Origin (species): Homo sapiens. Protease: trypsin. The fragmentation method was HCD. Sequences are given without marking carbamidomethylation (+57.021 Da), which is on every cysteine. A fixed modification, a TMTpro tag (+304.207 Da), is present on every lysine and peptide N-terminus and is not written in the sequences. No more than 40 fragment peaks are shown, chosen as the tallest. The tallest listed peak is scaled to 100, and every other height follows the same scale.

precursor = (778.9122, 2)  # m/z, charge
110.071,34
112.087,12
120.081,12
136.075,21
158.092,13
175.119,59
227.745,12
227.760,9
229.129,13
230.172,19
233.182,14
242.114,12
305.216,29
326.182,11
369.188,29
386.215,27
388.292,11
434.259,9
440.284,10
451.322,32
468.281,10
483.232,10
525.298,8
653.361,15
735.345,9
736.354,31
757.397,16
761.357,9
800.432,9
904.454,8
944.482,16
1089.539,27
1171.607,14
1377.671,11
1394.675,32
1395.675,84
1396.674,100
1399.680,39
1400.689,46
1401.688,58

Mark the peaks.
175.119,y1
386.215,y4
757.397,y8
904.454,y9
1089.539,y11
468.281,b1
525.298,b2
653.361,b3
800.432,b4
944.482,b6
1171.607,b8
158.092,y1-NH3
369.188,y4-NH3
483.232,y5-NH3
440.284,a1
112.087,Imm-R-NH3
120.081,Imm-F
136.075,Imm-Y
305.216,cleaved tag

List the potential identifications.
1. YGQFSGLNPGGR	high

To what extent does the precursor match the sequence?
Theoretical m/z 778.9107; mass error +2.0 ppm.

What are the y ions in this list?
y1, y4, y8, y9 and y11.